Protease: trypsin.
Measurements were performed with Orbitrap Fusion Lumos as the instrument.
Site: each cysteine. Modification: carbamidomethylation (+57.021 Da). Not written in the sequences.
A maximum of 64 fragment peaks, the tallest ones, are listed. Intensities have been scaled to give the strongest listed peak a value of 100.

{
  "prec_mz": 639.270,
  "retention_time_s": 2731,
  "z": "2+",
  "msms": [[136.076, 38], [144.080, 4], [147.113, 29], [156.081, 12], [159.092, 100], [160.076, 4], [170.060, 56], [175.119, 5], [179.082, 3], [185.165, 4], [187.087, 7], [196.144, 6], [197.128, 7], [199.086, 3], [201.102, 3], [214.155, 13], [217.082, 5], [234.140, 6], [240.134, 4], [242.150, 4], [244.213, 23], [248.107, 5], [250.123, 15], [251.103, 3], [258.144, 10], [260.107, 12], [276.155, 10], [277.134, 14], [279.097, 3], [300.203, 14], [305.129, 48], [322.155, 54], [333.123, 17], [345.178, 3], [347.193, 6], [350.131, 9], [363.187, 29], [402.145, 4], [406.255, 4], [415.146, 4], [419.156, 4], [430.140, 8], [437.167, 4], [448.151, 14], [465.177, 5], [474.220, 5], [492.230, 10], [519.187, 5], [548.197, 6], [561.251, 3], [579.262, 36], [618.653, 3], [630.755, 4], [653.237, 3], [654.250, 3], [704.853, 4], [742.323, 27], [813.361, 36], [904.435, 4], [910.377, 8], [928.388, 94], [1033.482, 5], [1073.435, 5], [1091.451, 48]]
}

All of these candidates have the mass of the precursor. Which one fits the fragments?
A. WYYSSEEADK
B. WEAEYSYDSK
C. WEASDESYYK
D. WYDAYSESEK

D.

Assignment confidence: 99%
Peak identities:
159.092  Imm-W
928.388  y8
322.155  a2
1091.451  y9
136.076  Imm-Y
579.262  y5
813.361  y7
363.187  y3
147.113  y1
742.323  y6
492.230  y4
258.144  y2-H2O
276.155  y2
350.131  internal YDA
910.377  y8-H2O
465.177  b3
217.082  internal SE
474.220  y4-H2O
1073.435  y9-H2O
437.167  internal DAYS
630.755  parent-NH3++
279.097  internal YD
561.251  y5-H2O
345.178  y3-H2O
251.103  internal YS